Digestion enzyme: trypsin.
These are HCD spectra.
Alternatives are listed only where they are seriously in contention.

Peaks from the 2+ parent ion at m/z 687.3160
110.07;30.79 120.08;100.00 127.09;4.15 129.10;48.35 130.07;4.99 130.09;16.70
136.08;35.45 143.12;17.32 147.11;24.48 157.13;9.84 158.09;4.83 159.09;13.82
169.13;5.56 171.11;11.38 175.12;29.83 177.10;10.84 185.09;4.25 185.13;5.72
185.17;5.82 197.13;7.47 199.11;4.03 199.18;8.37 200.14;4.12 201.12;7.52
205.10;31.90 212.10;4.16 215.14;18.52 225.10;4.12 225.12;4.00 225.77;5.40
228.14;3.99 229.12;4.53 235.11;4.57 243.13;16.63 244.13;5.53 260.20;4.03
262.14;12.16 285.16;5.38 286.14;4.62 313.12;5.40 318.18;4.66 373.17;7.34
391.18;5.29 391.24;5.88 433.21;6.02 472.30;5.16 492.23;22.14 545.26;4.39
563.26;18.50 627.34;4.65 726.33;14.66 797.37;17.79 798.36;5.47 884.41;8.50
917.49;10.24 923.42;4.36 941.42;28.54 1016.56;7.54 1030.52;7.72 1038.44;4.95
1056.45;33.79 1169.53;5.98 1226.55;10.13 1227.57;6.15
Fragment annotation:
- y1, 147.11
- y2, 262.14
- y3, 391.18
- y4, 492.23
- y5, 563.26
- y6, 726.33
- y7, 797.37
- y8, 884.41
- y9, 941.42
- y10, 1056.45
- y11, 1169.53
- y12, 1226.55
- b2, 205.10
- b3, 318.18
- b4, 433.21
- y1-H2O, 129.10
- y1-NH3, 130.09
- y2-H2O, 244.13
- y3-H2O, 373.17
- y5-H2O, 545.26
- y9-H2O, 923.42
- y10-H2O, 1038.44
- a2, 177.10
- int(GL-CO), 143.12
- int(GL), 171.11
- int(LD-CO), 201.12
- int(LD), 229.12
- imm. F, 120.08
- imm. Y, 136.08
Proposed peptide: FGLDGSAYATEDK (confident, 99%)
Chemical formula: C60H88N14O23 | Precursor mass error: +2.0 ppm | Explained intensity: 65% | Bond coverage: 12 of 12 | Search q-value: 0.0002 | Measured neutral mass: 1372.617 Da